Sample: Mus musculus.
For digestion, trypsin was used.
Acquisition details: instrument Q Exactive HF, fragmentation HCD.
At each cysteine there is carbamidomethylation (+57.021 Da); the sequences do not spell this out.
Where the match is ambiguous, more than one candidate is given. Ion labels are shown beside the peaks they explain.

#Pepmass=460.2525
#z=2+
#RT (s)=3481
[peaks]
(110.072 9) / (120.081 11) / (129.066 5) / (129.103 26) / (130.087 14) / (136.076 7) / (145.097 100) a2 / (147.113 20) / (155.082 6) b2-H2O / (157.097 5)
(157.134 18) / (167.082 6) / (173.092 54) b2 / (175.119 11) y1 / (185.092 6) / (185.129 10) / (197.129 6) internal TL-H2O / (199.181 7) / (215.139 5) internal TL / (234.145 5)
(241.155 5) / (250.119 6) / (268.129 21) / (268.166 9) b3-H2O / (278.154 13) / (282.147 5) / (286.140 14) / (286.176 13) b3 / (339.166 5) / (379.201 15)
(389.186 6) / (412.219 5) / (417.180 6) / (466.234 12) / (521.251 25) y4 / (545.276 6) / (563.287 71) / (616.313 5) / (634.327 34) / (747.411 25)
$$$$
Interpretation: ATLLSQMR
Confidence: 0.90
Other contenders: none found
Molecular formula: C38H70N12O12S
Precursor error: -5.7 ppm
Backbone bonds with an ion: 4 of 7
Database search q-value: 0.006
Order not fixed by the main ion series: A1-T2, S5-M7